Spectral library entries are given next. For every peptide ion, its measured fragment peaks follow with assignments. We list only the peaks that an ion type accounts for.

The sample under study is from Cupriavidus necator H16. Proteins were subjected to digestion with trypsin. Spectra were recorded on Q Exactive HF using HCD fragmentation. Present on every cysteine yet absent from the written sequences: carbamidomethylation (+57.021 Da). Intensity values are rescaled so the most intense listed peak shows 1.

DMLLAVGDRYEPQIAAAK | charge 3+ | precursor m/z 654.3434
• 136.076,0.134 <imm. Y>
• 147.113,0.147 <y1>
• 157.134,0.030 <int LA-CO>
• 185.129,0.048 <int LA>
• 199.181,0.105 <int LL-CO>
• 200.140,0.060 <y2-H2O>
• 218.150,0.194 <y2>
• 219.080,0.793 <a2>
• 226.119,0.047 <int PQ>
• 227.175,0.079 <int LL>
• 245.132,0.028 <int ML>
• 247.075,0.931 <b2>
• 289.187,0.149 <y3>
• 298.212,0.035 <int LLA>
• 349.713,0.038 <y7^2+>
• 360.159,0.493 <b3>
• 360.224,0.151 <y4>
• 473.247,0.073 <b4>
• 473.309,0.051 <y5>
• 544.281,0.053 <b5>
• 573.817,0.068 <y10^2+>
• 659.842,0.334 <y12^2+>
• 698.420,0.146 <y7>
• 709.377,0.374 <y13^2+>
• 744.894,1.000 <y14^2+>
• 801.437,0.865 <y15^2+>
• 857.978,0.423 <y16^2+>
Assignment confidence: 99%

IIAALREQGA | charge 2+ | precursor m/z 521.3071
• 84.045,0.018 <imm. E-H2O>
• 86.097,1.000 <imm. L/I>
• 90.056,0.013 <y1>
• 101.071,0.020 <imm. Q>
• 102.055,0.013 <imm. E>
• 115.087,0.017 <int AA-CO>
• 143.082,0.015 <int AA>
• 147.076,0.040 <y2>
• 157.134,0.024 <int IA-CO>
• 185.129,0.029 <int IA>
• 199.181,0.850 <a2>
• 227.176,0.295 <b2>
• 256.165,0.021 <int IAA>
• 298.212,0.078 <b3>
• 369.250,0.019 <b4>
• 412.267,0.014 <int AALR>
• 560.279,0.052 <y5>
• 673.363,0.099 <y6>
• 726.391,0.018 <y7-H2O>
• 744.400,0.181 <y7>
• 798.410,0.032 <y8-NH3>
• 815.437,0.865 <y8>
• 928.523,0.058 <y9>
Assignment confidence: 99%

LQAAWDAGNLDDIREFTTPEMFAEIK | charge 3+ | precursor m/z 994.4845
• 214.155,0.044 <a2>
• 225.123,0.223 <b2-NH3>
• 227.103,0.040 <int PE>
• 242.150,1.000 <b2>
• 258.124,0.043 <int AW>
• 260.197,0.196 <y2>
• 271.140,0.110 <int QAA>
• 296.160,0.044 <b3-NH3>
• 302.113,0.055 <int WD>
• 313.187,0.752 <b3>
• 329.162,0.060 <int AAW>
• 356.229,0.069 <a4>
• 358.142,0.048 <int PEM>
• 367.197,0.068 <b4-NH3>
• 371.229,0.044 <y3-H2O>
• 373.151,0.054 <int AWD>
• 384.224,0.226 <b4>
• 389.239,0.070 <y3>
• 444.188,0.064 <int AAWD>
• 460.277,0.101 <y4>
• 542.309,0.070 <a5>
• 570.303,0.069 <b5>
• 607.345,0.082 <y5>
• 685.330,0.049 <b6>
• 705.291,0.085 <int PEMFAE>
• 738.386,0.069 <y6>
• 799.898,0.037 <y13^2+>
• 856.440,0.212 <y14^2+>
• 913.953,0.080 <y15^2+>
• 964.480,0.239 <y8>
• 971.468,0.074 <y16^2+>
• 1028.010,0.056 <y17^2+>
• 1028.518,0.127 <y17^2+ M+1>
• 1065.532,0.066 <y9>
• 1066.532,0.078 <y9 M+1>
• 1085.029,0.071 <y18^2+>
• 1113.542,0.329 <y19^2+>
• 1149.060,0.439 <y20^2+>
• 1166.577,0.054 <y10>
• 1198.064,0.064 <y21-NH3^2+>
• 1206.573,0.598 <y21^2+>
• 1290.603,0.039 <y22-H2O^2+>
• 1299.614,0.568 <y22^2+>
• 1313.640,0.041 <y11>
• 1335.133,0.339 <y23^2+>
• 1362.145,0.055 <y24-NH3^2+>
• 1370.651,0.680 <y24^2+>
• 1426.169,0.038 <y25-NH3^2+>
• 1711.875,0.093 <y14>
Assignment confidence: 99%

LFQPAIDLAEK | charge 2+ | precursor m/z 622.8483
• 86.097,0.734 <imm. L/I>
• 101.071,0.661 <imm. Q>
• 102.055,0.069 <imm. E>
• 120.081,0.436 <imm. F>
• 129.103,0.084 <y1-H2O>
• 130.086,0.039 <y1-NH3>
• 141.102,0.039 <int PA-CO>
• 147.113,0.101 <y1>
• 157.134,0.082 <int AI-CO>
• 169.098,0.051 <int PA>
• 185.128,0.032 <int AI>
• 201.124,0.053 <int ID-CO>
• 229.118,0.036 <int ID>
• 233.165,0.545 <a2>
• 258.145,0.030 <y2-H2O>
• 261.160,0.259 <b2>
• 276.135,0.150 <int FQ>
• 276.155,0.032 <y2>
• 282.182,0.051 <int PAI>
• 300.156,0.030 <int AID>
• 347.193,0.066 <y3>
• 389.218,0.096 <b3>
• 397.208,0.096 <int PAID>
• 428.743,0.062 <y8^2+>
• 460.277,0.114 <y4>
• 483.767,0.311 <y9-H2O^2+>
• 510.293,0.052 <int PAIDL>
• 575.304,0.201 <y5>
• 581.329,0.058 <int PAIDLA>
• 688.387,0.066 <y6>
• 759.425,0.096 <y7>
• 856.478,1.000 <y8>
• 966.525,0.033 <y9-H2O>
• 967.512,0.145 <y9-NH3>
• 984.538,0.049 <y9>
Assignment confidence: 99%

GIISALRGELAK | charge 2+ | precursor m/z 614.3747
• 86.097,1.000 <imm. L/I>
• 102.055,0.086 <imm. E>
• 129.102,0.156 <y1-H2O>
• 130.086,0.075 <y1-NH3>
• 143.118,0.175 <a2>
• 147.113,0.173 <y1>
• 157.134,0.109 <int AL-CO>
• 159.077,0.030 <int SA>
• 171.113,0.117 <b2>
• 185.129,0.116 <int AL>
• 199.181,0.114 <int II-CO>
• 201.124,0.064 <y2-NH3>
• 215.139,0.065 <int EL-CO>
• 218.150,0.067 <y2>
• 227.176,0.065 <int II>
• 243.134,0.043 <int EL>
• 284.197,0.036 <b3>
• 529.323,0.106 <y10^2+>
• 857.523,0.034 <y8>
• 897.514,0.053 <b9>
• 944.554,0.123 <y9>
• 1010.603,0.049 <b10>
• 1057.638,0.068 <y10>
• 1081.635,0.060 <b11>
Assignment confidence: 99%

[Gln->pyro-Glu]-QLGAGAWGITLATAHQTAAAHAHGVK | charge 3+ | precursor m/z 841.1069
• 186.087,0.040 <int GAG>
• 225.123,0.067 <b2>
• 244.108,0.030 <int WG>
• 254.150,0.066 <a3>
• 257.125,0.031 <int GAGA>
• 258.124,0.023 <int AW>
• 282.145,0.068 <b3>
• 303.203,0.044 <y3>
• 315.146,0.025 <int GAW>
• 325.187,0.128 <a4>
• 353.182,0.281 <b4>
• 372.166,0.024 <int GAWG>
• 382.209,0.083 <a5>
• 410.203,1.000 <b5>
• 440.261,0.074 <y4>
• 453.246,0.071 <a6>
• 481.241,0.427 <b6>
• 511.299,0.055 <y5>
• 614.320,0.052 <y12^2+>
• 639.325,0.035 <a7>
• 648.358,0.055 <y6>
• 649.839,0.029 <y13^2+>
• 667.319,0.125 <b7>
• 700.363,0.075 <y14^2+>
• 719.397,0.033 <y7>
• 724.341,0.180 <b8>
• 735.881,0.133 <y15^2+>
• 790.431,0.044 <y8>
• 792.423,0.127 <y16^2+>
• 833.943,0.055 <y17-H2O^2+>
• 835.102,0.025 <p-H2O^3+>
• 842.948,0.424 <y17^2+>
• 861.472,0.048 <y9>
• 899.490,0.133 <y18^2+>
• 918.997,0.076 <y19-H2O^2+>
• 928.000,0.863 <y19^2+>
• 962.518,0.084 <y10>
• 1012.033,0.071 <y20-H2O^2+>
• 1012.534,0.105 <y20-NH3^2+>
• 1021.040,0.592 <y20^2+>
• 1056.559,0.087 <y21^2+>
• 1073.551,0.030 <y11-NH3>
• 1085.070,0.180 <y22^2+>
• 1090.577,0.083 <y11>
• 1227.635,0.128 <y12>
• 1298.677,0.060 <y13>
• 1399.719,0.065 <y14>
• 1470.757,0.049 <y15>
Assignment confidence: 99%